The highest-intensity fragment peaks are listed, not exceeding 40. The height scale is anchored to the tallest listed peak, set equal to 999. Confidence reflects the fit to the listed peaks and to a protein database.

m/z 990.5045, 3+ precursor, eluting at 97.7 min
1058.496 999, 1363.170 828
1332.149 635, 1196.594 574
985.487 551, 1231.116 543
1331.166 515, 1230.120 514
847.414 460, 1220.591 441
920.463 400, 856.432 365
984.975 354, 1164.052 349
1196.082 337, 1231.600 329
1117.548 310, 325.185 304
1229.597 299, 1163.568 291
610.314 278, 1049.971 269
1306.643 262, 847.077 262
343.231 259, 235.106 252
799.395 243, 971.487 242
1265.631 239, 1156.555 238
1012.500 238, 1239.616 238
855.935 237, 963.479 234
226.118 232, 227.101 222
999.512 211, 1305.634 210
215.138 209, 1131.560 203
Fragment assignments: b13++ (799.395); b14++ +I (855.935); b15++ +E (920.463); b16++ +E (984.975); b17++ +M[Oxidation] (1058.496); b19++ +PL (1163.568); b20++ +N (1220.591); b22++ +VA (1305.634); b23++ +D (1363.170); b14-NH3++ (847.414); b17-NH3++ (1049.971); internal-PLN (325.185); internal-PLNVAD (610.314); b14++ isotope (856.432)
Match: RTLRDIETFYNTSIEEM[Oxidation]PLNVADLI
Probability correct: 90%
Not ruled out: n/a
Mods: oxidation on M17 | Elemental formula: C130H209N33O44S | Theoretical neutral mass: 2968.4852 Da | Precursor mass error: +2.2 ppm | Share of listed intensity explained: 40% | Cleavages seen: 9 of 24 | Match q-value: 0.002 | Protein: Eukaryotic initiation factor 4A-I (Eif4a1, P60843) | Location: 382-406 | Precursor neutral mass: 2968.492 Da

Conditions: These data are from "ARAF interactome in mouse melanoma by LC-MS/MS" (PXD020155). Source organism: Mus musculus. The protease here was trypsin. Measured on Q Exactive HF-X (HCD).